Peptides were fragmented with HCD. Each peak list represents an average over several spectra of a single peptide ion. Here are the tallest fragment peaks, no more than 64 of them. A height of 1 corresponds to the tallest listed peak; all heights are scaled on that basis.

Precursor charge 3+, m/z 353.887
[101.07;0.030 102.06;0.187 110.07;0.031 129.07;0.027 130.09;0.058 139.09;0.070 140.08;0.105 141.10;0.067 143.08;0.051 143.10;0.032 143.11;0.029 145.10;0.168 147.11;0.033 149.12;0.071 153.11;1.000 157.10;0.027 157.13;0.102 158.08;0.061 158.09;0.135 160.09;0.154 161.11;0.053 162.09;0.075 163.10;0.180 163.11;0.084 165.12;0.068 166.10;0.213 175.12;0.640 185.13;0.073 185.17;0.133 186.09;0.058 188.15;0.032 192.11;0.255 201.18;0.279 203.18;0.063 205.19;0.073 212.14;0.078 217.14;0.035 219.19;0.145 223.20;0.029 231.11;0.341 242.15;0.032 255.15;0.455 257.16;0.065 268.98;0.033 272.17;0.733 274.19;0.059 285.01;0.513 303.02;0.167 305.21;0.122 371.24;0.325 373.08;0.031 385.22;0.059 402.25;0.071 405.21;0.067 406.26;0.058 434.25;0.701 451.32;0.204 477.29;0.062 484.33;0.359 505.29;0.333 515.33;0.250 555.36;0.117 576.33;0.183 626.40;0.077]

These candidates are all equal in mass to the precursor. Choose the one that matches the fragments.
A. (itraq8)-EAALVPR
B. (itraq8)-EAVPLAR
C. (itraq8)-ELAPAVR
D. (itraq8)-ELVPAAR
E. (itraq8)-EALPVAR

(A)
Match counts for b and y ions: 9 for A, 5 for B, 5 for C, 4 for D and 5 for E.

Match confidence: 0.99
Interpreted peaks: 102.06 E immonium, 143.08 internal AA, 157.13 internal AL-CO, 158.09 y1-NH3, 175.12 y1, 185.13 internal AL, 255.15 y2-NH3, 272.17 y2, 305.21 whole tag, 371.24 y3, 406.26 a1, 434.25 b1, 477.29 a2, 484.33 y4, 505.29 b2, 555.36 y5, 576.33 b3, 626.40 y6